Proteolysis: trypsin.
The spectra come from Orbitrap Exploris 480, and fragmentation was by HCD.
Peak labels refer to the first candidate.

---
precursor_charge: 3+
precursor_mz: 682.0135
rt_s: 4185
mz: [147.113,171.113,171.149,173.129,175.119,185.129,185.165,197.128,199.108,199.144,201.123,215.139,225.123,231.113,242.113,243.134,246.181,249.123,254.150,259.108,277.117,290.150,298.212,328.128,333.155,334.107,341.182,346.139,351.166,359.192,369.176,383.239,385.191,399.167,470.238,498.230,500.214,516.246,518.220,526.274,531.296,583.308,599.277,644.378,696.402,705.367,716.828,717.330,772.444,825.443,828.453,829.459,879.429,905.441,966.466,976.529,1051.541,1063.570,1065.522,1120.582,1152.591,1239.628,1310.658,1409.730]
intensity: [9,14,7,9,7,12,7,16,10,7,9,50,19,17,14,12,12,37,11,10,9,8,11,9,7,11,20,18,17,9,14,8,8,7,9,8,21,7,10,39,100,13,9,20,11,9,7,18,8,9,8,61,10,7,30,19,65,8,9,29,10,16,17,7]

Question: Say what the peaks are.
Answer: 147.11 = y1 +K, 246.18 = y2 +V, 383.24 = y3 +H, 696.40 = y6 +LAE, 825.44 = y7 +E, 1051.54 = y9 +PE, 526.27 = y9++, 1152.59 = y10 +T, 1239.63 = y11 +S, 1310.66 = y12 +A, 1409.73 = y13 +V, 705.37 = y13++, 277.12 = b2 +EF, 259.11 = b2-H2O, 346.14 = b3-H2O, 518.22 = b5-H2O, 249.12 = a2, 359.19 = SATV internal

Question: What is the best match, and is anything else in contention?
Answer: EFSATVVASTPEELAEHVK [confident]
Likely also present: ELGSFGQIPGMVK [z=2] - 243.13 = b2, 531.30 = y5, 644.38 = y6, 829.46 = y8, 976.53 = y9, 1120.58 = y11